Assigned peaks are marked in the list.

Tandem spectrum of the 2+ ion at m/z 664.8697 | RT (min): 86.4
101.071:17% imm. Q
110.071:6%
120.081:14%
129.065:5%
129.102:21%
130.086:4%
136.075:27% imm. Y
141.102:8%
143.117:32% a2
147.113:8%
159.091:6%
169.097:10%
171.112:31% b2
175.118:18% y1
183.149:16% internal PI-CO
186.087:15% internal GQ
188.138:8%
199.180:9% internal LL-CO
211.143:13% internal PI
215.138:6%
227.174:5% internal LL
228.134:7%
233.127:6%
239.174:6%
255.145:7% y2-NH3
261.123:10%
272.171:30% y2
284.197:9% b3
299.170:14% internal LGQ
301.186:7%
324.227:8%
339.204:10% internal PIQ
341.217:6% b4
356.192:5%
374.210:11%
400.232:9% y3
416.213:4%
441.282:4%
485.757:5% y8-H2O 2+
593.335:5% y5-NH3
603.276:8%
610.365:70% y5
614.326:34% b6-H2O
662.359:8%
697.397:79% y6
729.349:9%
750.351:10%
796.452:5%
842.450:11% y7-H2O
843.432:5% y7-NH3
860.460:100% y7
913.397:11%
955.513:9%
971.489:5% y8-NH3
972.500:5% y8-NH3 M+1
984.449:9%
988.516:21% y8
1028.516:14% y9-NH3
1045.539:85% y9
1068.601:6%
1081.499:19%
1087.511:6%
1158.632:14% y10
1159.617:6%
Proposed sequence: GLLGQYSPIQPR [near certain]
Theoretical neutral mass: 1327.7248 Da; Precursor error: +0.0 ppm; Matched intensity: 73%; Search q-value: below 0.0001

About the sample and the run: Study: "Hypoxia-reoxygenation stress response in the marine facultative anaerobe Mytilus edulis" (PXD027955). The analysed material came from Mytilus edulis. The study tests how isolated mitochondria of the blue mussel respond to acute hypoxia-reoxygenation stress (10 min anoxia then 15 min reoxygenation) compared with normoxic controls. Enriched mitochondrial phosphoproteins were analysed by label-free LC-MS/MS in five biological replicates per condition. Recorded for this sample: material: digestive gland mitochondria; extract: phosphoprotein enrichment; treatment: normoxic control. Enzymatic digestion was performed using trypsin. Mass spectrometer: Q Exactive.